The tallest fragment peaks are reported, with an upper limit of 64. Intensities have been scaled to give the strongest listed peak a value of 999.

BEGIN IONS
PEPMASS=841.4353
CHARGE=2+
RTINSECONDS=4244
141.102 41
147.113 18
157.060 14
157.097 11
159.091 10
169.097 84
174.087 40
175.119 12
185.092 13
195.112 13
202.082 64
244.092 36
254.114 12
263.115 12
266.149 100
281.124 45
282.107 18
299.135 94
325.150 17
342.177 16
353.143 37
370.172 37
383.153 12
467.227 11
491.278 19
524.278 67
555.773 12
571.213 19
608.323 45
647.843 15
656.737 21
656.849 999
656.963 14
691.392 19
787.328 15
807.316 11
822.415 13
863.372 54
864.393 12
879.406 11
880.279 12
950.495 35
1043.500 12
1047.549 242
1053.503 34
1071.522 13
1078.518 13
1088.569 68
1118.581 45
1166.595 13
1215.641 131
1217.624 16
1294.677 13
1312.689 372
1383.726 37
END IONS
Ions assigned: {"656.849": "y_13++", "1312.689": "y_13", "1047.549": "y_10", "1215.641": "y_12", "266.149": "internal PAP", "299.135": "b_3", "169.097": "internal PA", "524.278": "y_10++", "202.082": "b_2", "1118.581": "y_11", "281.124": "b_3-H2O", "608.323": "y_12++", "141.102": "internal PA-CO", "174.087": "a_2", "370.172": "b_4", "1383.726": "y_14", "353.143": "b_4-NH3", "950.495": "y_9", "491.278": "y_5", "691.392": "y_7", "147.113": "y_1", "282.107": "b_3-NH3", "342.177": "a_4", "647.843": "y_13-H2O++", "195.112": "internal PP", "1294.677": "y_13-H2O", "185.092": "internal SP", "157.097": "internal SP-CO", "467.227": "b_5"}
Assignment: NSPAPPAPMQSISSGLK - 0.99
Modified residues: none | Theoretical neutral mass: 1680.8505 Da | Precursor mass error: +3.3 ppm | Explained intensity: 85% | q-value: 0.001 | Order not shown by the fragments: N1-S2, M9-Q10, S11-I12, S13-L16

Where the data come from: Material from Rattus norvegicus was analysed. The sample: material: beta cell line (insulinoma cells); extract: anti-FLAG co-immunoprecipitate, on-bead tryptic digest. Cleaved with trypsin. Measured on Q Exactive (HCD).